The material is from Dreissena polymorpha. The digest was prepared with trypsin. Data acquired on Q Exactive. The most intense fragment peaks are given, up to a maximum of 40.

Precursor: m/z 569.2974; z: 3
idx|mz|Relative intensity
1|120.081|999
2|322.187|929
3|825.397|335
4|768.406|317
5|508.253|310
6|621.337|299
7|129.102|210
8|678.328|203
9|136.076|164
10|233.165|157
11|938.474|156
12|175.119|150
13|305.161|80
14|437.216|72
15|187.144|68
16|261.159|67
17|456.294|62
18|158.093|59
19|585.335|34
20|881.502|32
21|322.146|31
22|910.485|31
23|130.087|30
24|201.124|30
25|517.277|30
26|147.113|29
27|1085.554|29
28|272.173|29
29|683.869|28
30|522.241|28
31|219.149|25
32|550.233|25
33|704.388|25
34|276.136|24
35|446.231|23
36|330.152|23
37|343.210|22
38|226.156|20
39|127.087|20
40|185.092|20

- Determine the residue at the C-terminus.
  The residue is arginine (R).

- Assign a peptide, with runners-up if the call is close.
    KPMTGYFLFLADFR: 99%

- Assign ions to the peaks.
  m/z 175.119: y1
m/z 322.187: y2
m/z 437.216: y3
m/z 508.253: y4
m/z 621.337: y5
m/z 768.406: y6
m/z 881.502: y7
m/z 226.156: b2
m/z 678.328: b6
m/z 825.397: b7
m/z 938.474: b8
m/z 1085.554: b9
m/z 158.093: y1-NH3
m/z 305.161: y2-NH3
m/z 910.485: a8
m/z 233.165: int. FL-CO
m/z 261.159: int. FL
m/z 330.152: int. PMT
m/z 550.233: int. PMTGY
m/z 120.081: Imm-F
m/z 136.076: Imm-Y

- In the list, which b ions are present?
  b2, b6, b7, b8 and b9.

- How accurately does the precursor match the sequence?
  By calculation the m/z is 569.2972, which means an error of +0.3 ppm.

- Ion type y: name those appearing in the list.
  y1, y2, y3, y4, y5, y6 and y7.

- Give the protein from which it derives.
  HMG box domain-containing protein (DPMN_122294, A0A9D4JQ96), residues 105 to 118; the same sequence is also encoded elsewhere (other genes: 1).